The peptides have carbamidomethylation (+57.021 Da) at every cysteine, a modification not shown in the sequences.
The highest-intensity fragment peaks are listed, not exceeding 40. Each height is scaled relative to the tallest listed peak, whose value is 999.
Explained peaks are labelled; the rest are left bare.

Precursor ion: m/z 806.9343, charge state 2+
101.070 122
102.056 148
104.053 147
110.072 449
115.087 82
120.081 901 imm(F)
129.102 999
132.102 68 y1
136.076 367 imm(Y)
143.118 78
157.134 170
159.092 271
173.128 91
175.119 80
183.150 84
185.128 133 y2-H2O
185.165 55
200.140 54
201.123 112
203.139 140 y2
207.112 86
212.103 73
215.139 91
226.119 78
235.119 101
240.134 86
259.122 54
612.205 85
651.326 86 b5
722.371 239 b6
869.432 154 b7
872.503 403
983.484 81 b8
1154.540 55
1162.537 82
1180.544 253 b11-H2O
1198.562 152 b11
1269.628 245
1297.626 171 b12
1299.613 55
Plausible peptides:
1. RFSPYAFNGGTVLAI	90%
PTMs: none
Chemical formula: C76H113N19O20
Monoisotopic mass: 1611.8409 Da
Explained intensity: 38%
Bonds covered: 8 of 14
Protein: Proteasome subunit beta type-1 (Psmb1, O09061)
Position in protein: 28-42
Neutral mass: 1611.854 Da

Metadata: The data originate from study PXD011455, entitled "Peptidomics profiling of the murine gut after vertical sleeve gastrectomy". Origin (species): Mus musculus. Experimental condition: extract: 80% acetonitrile supernatant, HLB solid phase extraction, reduced and alkylated peptides. The peptides were not produced by a protease digestion step. MS/MS acquired on Q Exactive.